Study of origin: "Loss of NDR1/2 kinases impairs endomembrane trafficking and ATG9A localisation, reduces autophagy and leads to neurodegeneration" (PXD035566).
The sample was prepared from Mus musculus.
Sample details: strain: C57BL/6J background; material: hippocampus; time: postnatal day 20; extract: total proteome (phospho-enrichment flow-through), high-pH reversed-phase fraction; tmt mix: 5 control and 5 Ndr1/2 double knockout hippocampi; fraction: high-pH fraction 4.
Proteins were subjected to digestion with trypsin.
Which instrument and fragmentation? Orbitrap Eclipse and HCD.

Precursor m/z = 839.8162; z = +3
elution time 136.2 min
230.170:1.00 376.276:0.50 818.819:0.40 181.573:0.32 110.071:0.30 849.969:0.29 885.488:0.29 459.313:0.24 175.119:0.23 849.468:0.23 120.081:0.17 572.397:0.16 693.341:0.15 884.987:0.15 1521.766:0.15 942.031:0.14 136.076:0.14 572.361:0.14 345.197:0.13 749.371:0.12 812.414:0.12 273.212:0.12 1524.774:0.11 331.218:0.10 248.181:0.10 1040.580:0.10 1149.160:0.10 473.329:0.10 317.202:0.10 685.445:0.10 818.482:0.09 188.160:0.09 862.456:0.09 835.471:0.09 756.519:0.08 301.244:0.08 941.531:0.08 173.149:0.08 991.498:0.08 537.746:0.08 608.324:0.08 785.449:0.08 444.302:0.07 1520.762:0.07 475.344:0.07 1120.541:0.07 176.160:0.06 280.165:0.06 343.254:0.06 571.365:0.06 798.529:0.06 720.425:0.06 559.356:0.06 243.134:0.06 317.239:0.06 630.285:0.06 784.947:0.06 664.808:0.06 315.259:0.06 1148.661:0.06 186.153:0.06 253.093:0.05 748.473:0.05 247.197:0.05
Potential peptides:
1) (+229.16)-TLQILRENLEEEAIIM(+15.99)K(+229.16) (0.99)
Elemental formula: C105[13C]8H195N25[15N]2O34S
Theoretical neutral mass: 2516.4290 Da
Matched intensity: 46%
Cleavages seen: 11 of 16
From protein: NADH dehydrogenase [ubiquinone] 1 alpha subcomplex subunit 13 (Ndufa13, Q9ERS2)
Protein positions: 83-99
Protein's organism: Mus musculus
Measured neutral mass: 2516.427 Da
Stretches of unproven order: R6-E10, I15-M16
Annotated peaks: [(230.17, "tag ion"), (331.22, "b(1)"), (376.28, "y(1)"), (444.30, "b(2)"), (459.31, "y(2)-CH4SO"), (572.36, "b(3)"), (572.40, "y(3)-CH4SO"), (685.45, "b(4)"), (720.43, "b(10)²⁺"), (756.52, "y(5)-CH4SO"), (784.95, "b(11)²⁺"), (785.45, "b(11)²⁺ isotope"), (798.53, "b(5)"), (818.48, "parent-CH4SO³⁺"), (849.47, "b(12)²⁺"), (849.97, "b(12)²⁺ isotope"), (884.99, "b(13)²⁺"), (885.49, "b(13)²⁺ isotope"), (941.53, "b(14)²⁺"), (942.03, "b(14)²⁺ isotope")]